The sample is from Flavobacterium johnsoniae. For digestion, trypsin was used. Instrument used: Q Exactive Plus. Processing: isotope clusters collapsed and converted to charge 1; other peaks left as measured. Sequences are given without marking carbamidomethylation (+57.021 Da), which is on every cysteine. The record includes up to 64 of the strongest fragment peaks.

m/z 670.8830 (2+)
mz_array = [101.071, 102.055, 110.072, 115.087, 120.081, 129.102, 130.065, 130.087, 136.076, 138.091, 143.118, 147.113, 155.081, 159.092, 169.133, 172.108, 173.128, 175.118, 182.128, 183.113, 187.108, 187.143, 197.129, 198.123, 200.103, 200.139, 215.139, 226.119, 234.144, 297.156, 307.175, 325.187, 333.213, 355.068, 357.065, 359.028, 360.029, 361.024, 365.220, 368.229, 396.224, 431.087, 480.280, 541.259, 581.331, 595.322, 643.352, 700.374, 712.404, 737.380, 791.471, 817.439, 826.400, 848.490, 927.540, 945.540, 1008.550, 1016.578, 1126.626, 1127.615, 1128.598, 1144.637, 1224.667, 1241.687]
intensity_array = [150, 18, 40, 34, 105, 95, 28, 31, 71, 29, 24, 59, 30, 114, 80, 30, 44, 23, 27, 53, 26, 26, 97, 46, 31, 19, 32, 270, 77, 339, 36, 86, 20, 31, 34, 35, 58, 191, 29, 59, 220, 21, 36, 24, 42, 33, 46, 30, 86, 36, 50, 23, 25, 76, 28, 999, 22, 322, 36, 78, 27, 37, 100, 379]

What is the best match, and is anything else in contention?
VPQAPGPLTFVSK
Certainty: 99%

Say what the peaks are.
- 147.113: y1
- 234.144: y2
- 333.213: y3
- 480.280: y4
- 581.331: y5
- 791.471: y7
- 848.490: y8
- 945.540: y9
- 1016.578: y10
- 1144.637: y11
- 1241.687: y12
- 197.129: b2
- 325.187: b3
- 396.224: b4
- 1008.550: b10
- 129.102: y1-H2O
- 130.087: y1-NH3
- 927.540: y9-H2O
- 1126.626: y11-H2O
- 1127.615: y11-NH3
- 1224.667: y12-NH3
- 307.175: b3-H2O
- 169.133: a2
- 368.229: a4
- 155.081: internal-PG
- 172.108: internal-QA-CO
- 187.108: internal-VS
- 187.143: internal-LT-CO
- 198.123: internal-PQ-CO
- 200.103: internal-QA
- 215.139: internal-LT
- 226.119: internal-PQ
- 297.156: internal-PQA
- 365.220: internal-PGPL
- 101.071: Q immonium
- 120.081: F immonium

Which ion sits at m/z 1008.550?
What appears at m/z 1008.550 is b10, namely the first 10 residues (VPQAPGPLTF), charge 1+.

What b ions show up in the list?
b2, b3, b4 and b10.